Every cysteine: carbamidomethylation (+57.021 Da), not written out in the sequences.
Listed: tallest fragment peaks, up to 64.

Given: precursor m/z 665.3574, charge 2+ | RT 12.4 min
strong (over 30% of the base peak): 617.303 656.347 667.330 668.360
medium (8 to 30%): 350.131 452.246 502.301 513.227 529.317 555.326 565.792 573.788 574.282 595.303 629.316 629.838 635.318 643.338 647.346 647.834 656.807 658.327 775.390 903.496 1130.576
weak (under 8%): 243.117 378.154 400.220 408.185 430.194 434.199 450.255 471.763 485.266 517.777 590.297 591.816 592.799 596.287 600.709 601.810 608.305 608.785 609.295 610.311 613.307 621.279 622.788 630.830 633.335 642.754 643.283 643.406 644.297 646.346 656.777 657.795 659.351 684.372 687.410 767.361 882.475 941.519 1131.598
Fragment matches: 555.326 b5, 565.792 y9(2+), 629.316 y5-17, 629.838 y10(2+), 646.346 y5, 656.347 parent-18(2+), 667.330 b6-17, 684.372 b6, 775.390 y6, 1130.576 y9
Match: AKNQLELDRDK [fairly confident, 90%]
Elemental formula: C55H96N18O20
Calculated mass: 1328.7048 Da
Precursor error: -3.4 ppm
Share of listed intensity explained: 36%
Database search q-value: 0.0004
Order not fixed by the main ion series: N3-L5, L7-K11

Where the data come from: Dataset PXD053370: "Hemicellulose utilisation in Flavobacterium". Source organism: Flavobacterium sp. F52. Recorded for this sample: material: whole cells; medium: minimal A medium with glucose. Digestion protease: trypsin. Instrument | Orbitrap Fusion.